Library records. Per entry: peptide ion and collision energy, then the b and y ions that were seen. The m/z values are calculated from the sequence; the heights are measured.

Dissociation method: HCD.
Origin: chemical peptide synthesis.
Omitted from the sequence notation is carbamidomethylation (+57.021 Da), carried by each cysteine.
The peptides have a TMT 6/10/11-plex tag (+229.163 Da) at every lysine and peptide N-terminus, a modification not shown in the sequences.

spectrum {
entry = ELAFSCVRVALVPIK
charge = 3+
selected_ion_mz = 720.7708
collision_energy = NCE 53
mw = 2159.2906
m/z | intensidade | atribuição
---: | ---: | ---:
359.213 | 100 | b1
376.276 | 84 | y1
472.297 | 62 | b2
489.360 | 21 | y2
543.334 | 93 | b3
586.413 | 46 | y3
596.821 | 8 | b8^2
681.874 | 4 | b10^2
685.481 | 6 | y4
690.402 | 36 | b4
777.434 | 22 | b5
937.465 | 13 | b6
1036.533 | 4 | b7
1291.703 | 3 | b9
}

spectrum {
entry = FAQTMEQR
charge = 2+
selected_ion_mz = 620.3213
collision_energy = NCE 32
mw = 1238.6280
m/z | intensidade | atribuição
---: | ---: | ---:
175.119 | 44 | y1
303.178 | 100 | y2
377.239 | 27 | b1
448.276 | 15 | b2
563.261 | 3 | y4
576.334 | 22 | b3
664.308 | 8 | y5
677.382 | 33 | b4
792.367 | 12 | y6
808.422 | 29 | b5
863.404 | 36 | y7
937.465 | 79 | b6
1065.524 | 23 | b7
}

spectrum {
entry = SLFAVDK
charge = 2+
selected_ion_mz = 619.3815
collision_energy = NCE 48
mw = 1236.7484
m/z | intensidade | atribuição
---: | ---: | ---:
317.202 | 100 | b1
376.276 | 86 | y1
430.286 | 62 | b2
491.303 | 24 | y2
577.355 | 58 | b3
590.371 | 13 | y3
648.392 | 39 | b4
661.408 | 14 | y4
747.460 | 7 | b5
808.477 | 7 | y5
862.487 | 12 | b6
921.561 | 3 | y6
}

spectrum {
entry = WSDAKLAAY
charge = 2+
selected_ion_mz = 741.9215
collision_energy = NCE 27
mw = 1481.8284
m/z | intensidade | atribuição
---: | ---: | ---:
253.118 | 1 | y2
416.250 | 16 | b1
503.282 | 5 | b2
523.805 | 18 | b5^2
580.347 | 40 | b6^2
615.866 | 83 | b7^2
618.308 | 61 | b3
651.385 | 100 | b8^2
689.346 | 6 | b4
794.497 | 5 | y5
865.534 | 58 | y6
980.561 | 8 | y7
1046.604 | 2 | b5
1067.593 | 27 | y8
}

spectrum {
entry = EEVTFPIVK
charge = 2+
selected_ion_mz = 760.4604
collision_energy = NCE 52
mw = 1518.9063
m/z | intensidade | atribuição
---: | ---: | ---:
359.213 | 83 | b1
376.276 | 30 | y1
475.344 | 14 | y2
488.255 | 100 | b2
587.324 | 28 | b3
588.428 | 3 | y3
685.481 | 5 | y4
688.371 | 15 | b4
835.440 | 3 | b5
}

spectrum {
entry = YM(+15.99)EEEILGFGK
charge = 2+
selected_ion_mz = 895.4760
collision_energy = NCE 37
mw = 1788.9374
m/z | intensidade | atribuição
---: | ---: | ---:
376.276 | 31 | y1
393.234 | 50 | b1
432.281 | 3 | y6^2
433.297 | 56 | y2
540.269 | 9 | b2
580.366 | 31 | y3
637.387 | 100 | y4
669.312 | 5 | b3
750.471 | 66 | y5
798.354 | 6 | b4
927.397 | 22 | b5
992.598 | 22 | y7
1040.481 | 14 | b6
1121.640 | 17 | y8
1153.565 | 9 | b7
1210.586 | 5 | b8
1250.683 | 14 | y9
1357.655 | 3 | b9
1397.718 | 2 | y10
1414.676 | 2 | b10
}

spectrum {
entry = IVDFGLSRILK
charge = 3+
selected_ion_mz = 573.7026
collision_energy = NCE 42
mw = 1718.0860
m/z | intensidade | atribuição
---: | ---: | ---:
343.254 | 54 | b1
376.276 | 65 | y1
379.776 | 6 | y4^2
423.292 | 4 | y5^2
442.323 | 13 | b2
489.360 | 56 | y2
508.345 | 4 | y7^2
557.350 | 81 | b3
559.332 | 13 | b8^2
581.879 | 100 | y8^2
602.444 | 27 | y3
615.874 | 2 | b9^2
639.393 | 6 | y9^2
672.416 | 4 | b10^2
688.927 | 17 | y10^2
704.418 | 8 | b4
761.440 | 37 | b5
874.524 | 10 | b6
961.556 | 4 | b7
1015.683 | 2 | y7
}

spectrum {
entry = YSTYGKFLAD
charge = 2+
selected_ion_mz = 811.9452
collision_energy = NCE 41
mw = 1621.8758
m/z | intensidade | atribuição
---: | ---: | ---:
393.234 | 100 | b1
480.266 | 60 | b2
579.832 | 69 | b6^2
581.313 | 73 | b3
653.366 | 62 | b7^2
709.908 | 34 | b8^2
744.377 | 48 | b4
801.398 | 57 | b5
822.492 | 21 | y5
879.514 | 39 | y6
1042.577 | 26 | y7
1230.657 | 27 | y9
}